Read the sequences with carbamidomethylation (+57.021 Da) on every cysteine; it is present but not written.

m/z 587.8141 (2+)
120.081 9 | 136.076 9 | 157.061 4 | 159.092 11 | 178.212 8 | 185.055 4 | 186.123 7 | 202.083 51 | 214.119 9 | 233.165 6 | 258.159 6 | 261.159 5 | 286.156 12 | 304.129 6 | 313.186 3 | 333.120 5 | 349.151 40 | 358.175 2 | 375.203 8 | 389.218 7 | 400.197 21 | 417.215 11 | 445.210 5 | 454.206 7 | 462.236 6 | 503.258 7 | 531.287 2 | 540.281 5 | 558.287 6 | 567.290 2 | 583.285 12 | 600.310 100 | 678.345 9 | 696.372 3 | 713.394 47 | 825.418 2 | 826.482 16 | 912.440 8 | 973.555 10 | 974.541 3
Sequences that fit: {"SNFLLPNNQK": "near certain, 99%"}
Formula: C52H83N15O16; Theoretical neutral mass: 1173.6142 Da; Share of listed intensity explained: 70%; Backbone bonds with an ion: 6 of 9; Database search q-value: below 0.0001; Taxon: Trichoplusia ni; Observed mass: 1173.614 Da; Residues whose order the peaks leave open: S1-N2, N8-K10
Peak annotations:
389.218,y3
503.258,y4
600.310,y5
713.394,y6
826.482,y7
973.555,y8
202.083,b2
349.151,b3
462.236,b4
583.285,y5-NH3
696.372,y6-NH3
185.055,b2-NH3
445.210,b4-NH3
558.287,b5-NH3
233.165,int. FL-CO
261.159,int. FL
375.203,int. NFL
454.206,int. PNNQ
120.081,immonium F

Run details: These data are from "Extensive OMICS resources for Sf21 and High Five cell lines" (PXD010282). The study's record names Spodoptera frugiperda and Trichoplusia ni. Recorded for this sample: strain: High Five; material: cells; extract: tryptic peptides, high pH reversed-phase prefractionated; method: MaxQuant Andromeda peak list, HCD FTMS. Digestion enzyme: trypsin. The peak lists were processed by MaxQuant, which moves fragments of known charge to their 1+ m/z.